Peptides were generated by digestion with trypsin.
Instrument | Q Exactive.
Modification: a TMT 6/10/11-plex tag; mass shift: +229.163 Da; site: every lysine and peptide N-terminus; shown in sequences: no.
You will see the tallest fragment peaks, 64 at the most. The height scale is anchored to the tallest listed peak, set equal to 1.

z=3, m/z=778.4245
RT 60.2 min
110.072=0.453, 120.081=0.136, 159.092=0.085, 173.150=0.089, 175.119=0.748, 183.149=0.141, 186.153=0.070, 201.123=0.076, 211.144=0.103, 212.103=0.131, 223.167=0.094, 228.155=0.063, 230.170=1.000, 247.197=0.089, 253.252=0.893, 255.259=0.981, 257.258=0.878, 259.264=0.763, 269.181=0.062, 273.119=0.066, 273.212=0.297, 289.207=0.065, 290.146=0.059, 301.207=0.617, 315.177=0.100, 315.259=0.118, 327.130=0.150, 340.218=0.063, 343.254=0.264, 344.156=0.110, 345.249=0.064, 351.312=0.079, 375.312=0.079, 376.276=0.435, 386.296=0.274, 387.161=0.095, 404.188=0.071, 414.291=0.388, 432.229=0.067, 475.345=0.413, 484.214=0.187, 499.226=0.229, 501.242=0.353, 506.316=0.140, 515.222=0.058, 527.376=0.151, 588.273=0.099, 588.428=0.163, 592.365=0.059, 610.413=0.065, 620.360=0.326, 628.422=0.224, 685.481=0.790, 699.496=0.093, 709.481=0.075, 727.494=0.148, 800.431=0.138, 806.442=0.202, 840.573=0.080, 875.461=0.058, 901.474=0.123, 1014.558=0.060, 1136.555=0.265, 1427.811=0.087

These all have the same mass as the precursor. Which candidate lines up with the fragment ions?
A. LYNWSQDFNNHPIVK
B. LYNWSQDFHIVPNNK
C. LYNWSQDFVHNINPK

Option A. Count the b and y ions that match: 9 for A, 6 for B and 6 for C.

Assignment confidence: 99%
Assignments:
110.072	Imm-H
120.081	Imm-F
159.092	Imm-W
230.170	cleaved tag
315.259	a1
343.254	b1
376.276	y1
475.345	y2
506.316	b2
588.428	y3
592.365	a3
620.360	b3
685.481	y4
806.442	b4
875.461	b5-H2O
1136.555	b7